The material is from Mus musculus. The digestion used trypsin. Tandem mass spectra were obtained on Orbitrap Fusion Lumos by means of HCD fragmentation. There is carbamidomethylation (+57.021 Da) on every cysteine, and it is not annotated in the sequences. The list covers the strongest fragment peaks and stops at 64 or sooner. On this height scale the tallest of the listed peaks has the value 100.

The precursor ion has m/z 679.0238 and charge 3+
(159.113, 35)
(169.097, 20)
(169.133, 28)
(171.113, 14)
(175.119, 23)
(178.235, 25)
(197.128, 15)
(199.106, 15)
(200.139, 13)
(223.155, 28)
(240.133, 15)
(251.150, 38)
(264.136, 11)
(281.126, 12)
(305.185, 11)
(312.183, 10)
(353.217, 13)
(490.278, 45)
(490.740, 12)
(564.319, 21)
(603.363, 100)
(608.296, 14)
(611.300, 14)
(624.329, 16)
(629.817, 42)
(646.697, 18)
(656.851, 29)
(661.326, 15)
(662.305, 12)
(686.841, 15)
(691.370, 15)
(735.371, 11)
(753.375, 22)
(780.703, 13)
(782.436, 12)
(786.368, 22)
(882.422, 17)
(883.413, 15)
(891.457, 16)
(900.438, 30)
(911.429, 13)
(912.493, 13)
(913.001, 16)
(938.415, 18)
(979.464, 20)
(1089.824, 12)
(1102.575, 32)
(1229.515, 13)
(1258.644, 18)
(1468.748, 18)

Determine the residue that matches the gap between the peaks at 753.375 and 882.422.
Spacing 129.047 -> glutamate (E), residue mass 129.043.

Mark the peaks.
y3 +SAK	305.185
y6 +GYV	624.329
y7 +E	753.375
y8 +E	882.422
y9 +P	979.464
b2 +IG	171.113
b14	1468.748
y2-H2O	200.139
y7-H2O	735.371
y12-H3PO4	1258.644
y12-H3PO4++	629.817
y18-H3PO4++	912.493
b17-H2O++	900.438
y18-H3PO4++ isotope	913.001

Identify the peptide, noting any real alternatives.
IGVAKPLPLS[Phospho]PEEGYVSAK
Conf.: near certain, 99%